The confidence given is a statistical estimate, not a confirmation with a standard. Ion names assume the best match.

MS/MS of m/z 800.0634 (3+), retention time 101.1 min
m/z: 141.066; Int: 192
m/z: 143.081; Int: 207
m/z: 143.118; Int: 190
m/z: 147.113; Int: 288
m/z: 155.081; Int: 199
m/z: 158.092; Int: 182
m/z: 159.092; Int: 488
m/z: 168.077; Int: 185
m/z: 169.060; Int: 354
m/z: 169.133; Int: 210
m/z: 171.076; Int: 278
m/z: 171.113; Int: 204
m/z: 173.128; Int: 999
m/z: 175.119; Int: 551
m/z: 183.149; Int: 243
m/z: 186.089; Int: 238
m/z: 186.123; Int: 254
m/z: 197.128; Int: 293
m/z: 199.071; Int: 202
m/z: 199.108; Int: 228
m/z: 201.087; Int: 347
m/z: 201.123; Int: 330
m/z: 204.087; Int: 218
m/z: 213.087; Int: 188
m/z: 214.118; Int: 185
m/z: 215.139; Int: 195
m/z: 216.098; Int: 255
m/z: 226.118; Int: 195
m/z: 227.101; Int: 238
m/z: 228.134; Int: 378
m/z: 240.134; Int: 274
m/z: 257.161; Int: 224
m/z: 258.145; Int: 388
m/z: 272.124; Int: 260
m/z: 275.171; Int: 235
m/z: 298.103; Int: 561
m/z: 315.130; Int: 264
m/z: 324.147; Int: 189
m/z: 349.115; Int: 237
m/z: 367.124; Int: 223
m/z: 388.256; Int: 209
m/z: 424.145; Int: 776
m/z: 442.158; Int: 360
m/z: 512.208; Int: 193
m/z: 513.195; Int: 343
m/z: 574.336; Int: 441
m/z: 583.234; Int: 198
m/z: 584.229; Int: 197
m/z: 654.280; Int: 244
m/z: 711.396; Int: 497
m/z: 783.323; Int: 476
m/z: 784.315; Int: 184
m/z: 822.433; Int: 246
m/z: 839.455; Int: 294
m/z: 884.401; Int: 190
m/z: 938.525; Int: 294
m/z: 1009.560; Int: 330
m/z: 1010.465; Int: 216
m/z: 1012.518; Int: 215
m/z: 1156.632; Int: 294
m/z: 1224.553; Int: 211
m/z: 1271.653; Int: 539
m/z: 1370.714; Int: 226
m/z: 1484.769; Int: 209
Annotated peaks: 143.081 = AA internal | 143.118 = AV-CO internal | 147.113 = y1 | 158.092 = a2 | 159.092 = imm. W | 168.077 = b2-H2O | 169.060 = b2-NH3 | 171.113 = AV internal | 186.089 = b2 | 186.123 = NV-CO internal | 201.087 = AE internal | 214.118 = NV internal | 216.098 = SGA internal | 228.134 = LN internal | 257.161 = y2-H2O | 258.145 = y2-NH3 | 272.124 = AAE internal | 275.171 = y2 | 298.103 = b3-NH3 | 315.130 = b3 | 324.147 = HW internal | 388.256 = y3 | 442.158 = b5-NH3 | 512.208 = b6-H2O | 513.195 = b6-NH3 | 574.336 = y4 | 584.229 = b7-NH3 | 654.280 = b8-H2O | 711.396 = y5 | 783.323 = b9-H2O | 784.315 = b9-NH3 | 822.433 = y6-NH3 | 839.455 = y6 | 938.525 = y7 | 1009.560 = y8 | 1010.465 = b11-H2O | 1156.632 = y9 | 1224.553 = b13-H2O | 1271.653 = y10 | 1370.714 = y11 | 1484.769 = y12
Suggested sequence: QGESGAAAELNVDFAVQHWLQK
Est. probability: 0.99
Modified residues: none
Formula: C106H160N30O34
Calculated mass: 2397.1713 Da
Explained intensity: 63%
Cleavages seen: 14 of 21

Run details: The specimen is from Equus caballus. The proteins had been digested by trypsin. Fragmentation = HCD.